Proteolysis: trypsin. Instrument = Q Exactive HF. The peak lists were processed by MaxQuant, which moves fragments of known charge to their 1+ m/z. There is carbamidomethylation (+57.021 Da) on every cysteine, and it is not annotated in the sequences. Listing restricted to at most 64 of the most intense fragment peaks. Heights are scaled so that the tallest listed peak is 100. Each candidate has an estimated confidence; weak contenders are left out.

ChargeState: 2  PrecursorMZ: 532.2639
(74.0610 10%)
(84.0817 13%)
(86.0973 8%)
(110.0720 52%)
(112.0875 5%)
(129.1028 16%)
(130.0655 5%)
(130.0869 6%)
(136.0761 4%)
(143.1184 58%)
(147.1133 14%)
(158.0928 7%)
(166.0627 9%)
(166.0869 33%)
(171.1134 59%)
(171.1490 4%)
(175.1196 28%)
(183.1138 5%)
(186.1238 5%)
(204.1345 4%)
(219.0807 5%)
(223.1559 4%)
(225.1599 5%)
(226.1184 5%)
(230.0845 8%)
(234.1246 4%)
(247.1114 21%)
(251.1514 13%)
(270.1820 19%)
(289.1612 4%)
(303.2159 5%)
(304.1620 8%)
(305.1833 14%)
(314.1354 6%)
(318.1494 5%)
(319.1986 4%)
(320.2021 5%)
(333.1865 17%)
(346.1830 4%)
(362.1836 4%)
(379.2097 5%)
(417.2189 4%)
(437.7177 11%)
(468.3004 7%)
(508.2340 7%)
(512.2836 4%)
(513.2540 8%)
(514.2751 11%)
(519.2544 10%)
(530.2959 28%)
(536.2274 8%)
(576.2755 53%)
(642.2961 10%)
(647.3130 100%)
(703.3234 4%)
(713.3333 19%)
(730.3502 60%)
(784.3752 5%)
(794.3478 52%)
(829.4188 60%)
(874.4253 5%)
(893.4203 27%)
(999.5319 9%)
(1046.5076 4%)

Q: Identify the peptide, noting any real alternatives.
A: AVVM(ox)AGGEGTR, high

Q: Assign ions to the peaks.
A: 74.0610 [immonium T]; 112.0875 [immonium R-NH3]; 143.1184 [a2+]; 158.0928 [y1-NH3+]; 171.1134 [b2+]; 175.1196 [y1+]; 219.0807 [int M(ox)A]; 247.1114 [int VM(ox)]; 270.1820 [b3+]; 318.1494 [int VM(ox)A]; 333.1865 [y3+]; 346.1830 [int VVM(ox)]; 417.2189 [b4+]; 519.2544 [y5+]; 576.2755 [y6+]; 647.3130 [y7+]; 713.3333 [b8-H2O+]; 730.3502 [y8-CH4SO+]; 794.3478 [y8+]; 829.4188 [y9-CH4SO+]; 893.4203 [y9+]